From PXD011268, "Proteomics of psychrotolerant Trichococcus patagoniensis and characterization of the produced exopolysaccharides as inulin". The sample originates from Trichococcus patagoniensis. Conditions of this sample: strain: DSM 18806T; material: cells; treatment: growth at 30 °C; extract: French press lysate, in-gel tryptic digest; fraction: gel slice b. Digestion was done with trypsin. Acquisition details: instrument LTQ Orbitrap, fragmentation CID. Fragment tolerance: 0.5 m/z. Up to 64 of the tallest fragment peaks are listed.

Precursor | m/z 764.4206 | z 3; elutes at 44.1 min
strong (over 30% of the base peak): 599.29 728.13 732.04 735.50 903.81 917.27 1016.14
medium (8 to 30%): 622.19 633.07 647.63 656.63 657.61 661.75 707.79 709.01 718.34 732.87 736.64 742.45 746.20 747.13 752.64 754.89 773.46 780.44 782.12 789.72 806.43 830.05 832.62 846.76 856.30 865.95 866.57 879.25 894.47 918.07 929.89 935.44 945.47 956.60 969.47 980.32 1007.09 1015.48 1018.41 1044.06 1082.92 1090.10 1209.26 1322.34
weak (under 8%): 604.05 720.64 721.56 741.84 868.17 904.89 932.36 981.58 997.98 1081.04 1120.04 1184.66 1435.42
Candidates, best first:
- IFATAEVSFDKIIQEPLANGK, very strong
Precursor error: +8.3 ppm | Intensity explained: 48% | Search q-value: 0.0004 | Measured neutral mass: 2290.240 Da | Order taken from the database: I1-F2, S8-K11, P16-K21
Interpreted peaks: y6 (599.29) | b6 (633.07) | b12++ (661.75) | b13++ (718.34) | y7 (728.13) | b7 (732.04) | b7 M+1 (732.87) | y14++ (780.44) | b14++ (782.12) | y15++ (830.05) | b15++ (846.76) | y8 (856.30) | y16++ (894.47) | y17++ (929.89) | y9 (969.47) | y18++ (980.32) | y19++ (1016.14) | b11 (1209.26) | b12 (1322.34) | b13 (1435.42)